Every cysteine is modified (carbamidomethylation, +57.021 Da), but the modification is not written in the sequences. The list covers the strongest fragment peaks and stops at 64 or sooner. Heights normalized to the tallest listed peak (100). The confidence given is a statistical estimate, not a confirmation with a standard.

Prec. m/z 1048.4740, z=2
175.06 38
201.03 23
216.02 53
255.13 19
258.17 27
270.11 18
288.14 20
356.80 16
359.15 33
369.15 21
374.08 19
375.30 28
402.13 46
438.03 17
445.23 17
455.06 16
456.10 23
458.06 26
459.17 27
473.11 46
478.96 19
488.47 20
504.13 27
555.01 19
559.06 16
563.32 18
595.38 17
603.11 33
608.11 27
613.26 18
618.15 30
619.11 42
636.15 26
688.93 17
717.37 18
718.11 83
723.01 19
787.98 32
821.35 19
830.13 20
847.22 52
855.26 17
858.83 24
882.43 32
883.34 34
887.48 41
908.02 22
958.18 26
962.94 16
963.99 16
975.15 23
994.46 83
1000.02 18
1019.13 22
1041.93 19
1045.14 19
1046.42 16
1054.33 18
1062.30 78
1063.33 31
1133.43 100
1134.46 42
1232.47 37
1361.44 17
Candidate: NTGEAYVEVASQEDVEEAR
How sure: very high, 99%
Mods: none
Calculated mass: 2094.9342 Da
Matched intensity: 47%
Bonds covered: 12 of 18
Organism: Drosophila melanogaster
Interpreted peaks:
y1: 175.06
b2: 216.02
b3-18: 255.13
a4: 374.08
b4: 402.13
b5-18: 455.06
b5-17: 456.10
b5: 473.11
y4: 504.13
y5: 603.11
b6-18: 618.15
b6-17: 619.11
b6: 636.15
b7-18: 717.37
y6: 718.11
y7 or b8-17: 847.22
y9: 1062.30
y9 iso1: 1063.33
y10: 1133.43
y10 iso1: 1134.46
y11: 1232.47
y12: 1361.44

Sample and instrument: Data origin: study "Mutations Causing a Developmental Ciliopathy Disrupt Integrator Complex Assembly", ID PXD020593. The study covers Drosophila melanogaster and Homo sapiens. Experimental condition: strain: S2. Digestion enzyme: trypsin. These spectra were measured on Orbitrap Fusion. The fragment scans are low resolution (about ±0.5 m/z).